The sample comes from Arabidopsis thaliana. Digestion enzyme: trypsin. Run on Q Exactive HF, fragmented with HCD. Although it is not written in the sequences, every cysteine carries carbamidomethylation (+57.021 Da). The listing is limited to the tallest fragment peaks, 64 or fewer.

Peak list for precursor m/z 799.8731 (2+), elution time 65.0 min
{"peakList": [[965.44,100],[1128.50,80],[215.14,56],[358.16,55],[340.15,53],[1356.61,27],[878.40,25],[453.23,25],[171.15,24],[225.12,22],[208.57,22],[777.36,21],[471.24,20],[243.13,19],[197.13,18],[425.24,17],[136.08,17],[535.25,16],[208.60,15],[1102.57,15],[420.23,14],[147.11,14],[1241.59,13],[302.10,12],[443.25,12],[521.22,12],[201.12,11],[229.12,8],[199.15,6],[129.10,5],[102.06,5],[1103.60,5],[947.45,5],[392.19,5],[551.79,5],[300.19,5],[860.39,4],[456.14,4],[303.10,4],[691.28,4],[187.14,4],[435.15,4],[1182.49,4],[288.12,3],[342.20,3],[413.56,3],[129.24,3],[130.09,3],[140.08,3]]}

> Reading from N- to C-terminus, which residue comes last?
Lysine (K).

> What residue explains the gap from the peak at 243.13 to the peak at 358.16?
The spacing comes out at 115.03. That corresponds to aspartate (D), residue mass 115.03.

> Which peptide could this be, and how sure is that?
EIDLYSTNQDCIK
ID confidence: 0.99
Not ruled out: none

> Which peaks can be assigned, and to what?
102.06 a1
129.10 y1-H2O
130.09 y1-NH3
136.08 immonium Y
147.11 y1
201.12 internal ID-CO
215.14 a2
225.12 b2-H2O
229.12 internal ID
243.13 b2
340.15 b3-H2O
358.16 b3
420.23 y3
443.25 a4
453.23 b4-H2O
471.24 b4
535.25 y4
777.36 y6
860.39 y7-H2O
878.40 y7
965.44 y8
1128.50 y9
1241.59 y10
1356.61 y11

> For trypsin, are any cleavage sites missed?
Count: 0.